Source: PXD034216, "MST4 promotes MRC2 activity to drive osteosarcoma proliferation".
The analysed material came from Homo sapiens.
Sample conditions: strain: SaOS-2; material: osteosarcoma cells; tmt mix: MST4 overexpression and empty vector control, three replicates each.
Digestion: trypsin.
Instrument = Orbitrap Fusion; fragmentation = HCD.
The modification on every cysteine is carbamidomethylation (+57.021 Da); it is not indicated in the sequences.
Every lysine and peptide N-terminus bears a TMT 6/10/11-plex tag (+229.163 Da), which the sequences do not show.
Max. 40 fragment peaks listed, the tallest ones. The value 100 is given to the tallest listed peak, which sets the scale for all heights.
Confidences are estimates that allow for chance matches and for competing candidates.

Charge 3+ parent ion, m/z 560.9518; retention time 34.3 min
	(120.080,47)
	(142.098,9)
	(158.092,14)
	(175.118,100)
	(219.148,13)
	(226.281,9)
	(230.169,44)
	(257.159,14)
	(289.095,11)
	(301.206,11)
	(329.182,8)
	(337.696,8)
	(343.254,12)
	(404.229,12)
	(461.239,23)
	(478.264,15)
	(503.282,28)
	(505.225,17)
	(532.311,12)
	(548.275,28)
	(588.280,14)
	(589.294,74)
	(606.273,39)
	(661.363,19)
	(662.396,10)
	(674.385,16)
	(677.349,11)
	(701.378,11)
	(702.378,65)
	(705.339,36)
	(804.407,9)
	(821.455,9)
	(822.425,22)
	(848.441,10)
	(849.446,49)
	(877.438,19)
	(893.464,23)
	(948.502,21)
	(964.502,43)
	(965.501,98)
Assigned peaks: y1-NH3 158.09, y1 175.12, intact tag 230.17, y4 461.24, b2 505.23, y5 548.28, b3 606.27, y6 661.36, a4 677.35, b4 705.34, b5 804.41, y8 877.44
What it could be:
#1 CDTVVSEISTGQR (99%)
Modifications: only the fixed ones; Chemical formula: C65[13C]4H118N19[15N]O26S; Bond coverage: 8 of 12; Protein: Probable arginine--tRNA ligase, mitochondrial (RARS2, Q5T160); Residues: 74-86; Residues the ladder does not order: C1-D2, S6-E7, T10-Q12